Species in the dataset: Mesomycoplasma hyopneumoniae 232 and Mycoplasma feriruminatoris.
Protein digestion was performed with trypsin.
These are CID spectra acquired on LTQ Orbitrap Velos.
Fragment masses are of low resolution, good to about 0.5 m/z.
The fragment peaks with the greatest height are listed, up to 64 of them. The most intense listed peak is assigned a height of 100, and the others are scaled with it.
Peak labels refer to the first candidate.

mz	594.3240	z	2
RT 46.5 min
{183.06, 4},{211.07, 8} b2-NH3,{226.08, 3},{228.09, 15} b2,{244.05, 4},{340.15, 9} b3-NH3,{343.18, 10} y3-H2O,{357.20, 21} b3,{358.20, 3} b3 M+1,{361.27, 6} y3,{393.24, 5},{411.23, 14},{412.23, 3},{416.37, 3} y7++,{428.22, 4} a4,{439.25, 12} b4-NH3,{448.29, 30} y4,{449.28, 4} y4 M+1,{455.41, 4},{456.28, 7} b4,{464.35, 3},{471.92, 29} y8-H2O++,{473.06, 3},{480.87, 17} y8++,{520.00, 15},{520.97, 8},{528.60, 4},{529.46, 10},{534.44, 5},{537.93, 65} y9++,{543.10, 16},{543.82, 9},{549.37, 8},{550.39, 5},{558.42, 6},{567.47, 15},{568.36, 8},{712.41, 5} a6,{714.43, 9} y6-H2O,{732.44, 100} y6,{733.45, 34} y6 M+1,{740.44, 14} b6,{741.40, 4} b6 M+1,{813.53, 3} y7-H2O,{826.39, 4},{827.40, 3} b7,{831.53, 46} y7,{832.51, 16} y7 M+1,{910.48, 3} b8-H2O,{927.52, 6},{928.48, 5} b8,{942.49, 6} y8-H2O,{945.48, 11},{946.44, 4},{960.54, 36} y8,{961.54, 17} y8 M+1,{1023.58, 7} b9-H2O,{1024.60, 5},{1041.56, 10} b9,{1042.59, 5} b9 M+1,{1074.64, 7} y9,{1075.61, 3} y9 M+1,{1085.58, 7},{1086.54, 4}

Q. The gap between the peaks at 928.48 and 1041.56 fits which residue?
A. Taking the difference yields 113.08, in agreement with leucine or isoleucine (L/I), residue mass 113.08.

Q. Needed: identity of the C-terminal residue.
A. Lysine, symbol K.

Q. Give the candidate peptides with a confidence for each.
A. LNEVFHSTLK
Reliability: near certain

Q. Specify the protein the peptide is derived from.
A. Trigger factor (tig, Q601G9, Mesomycoplasma hyopneumoniae), residues 317 to 326.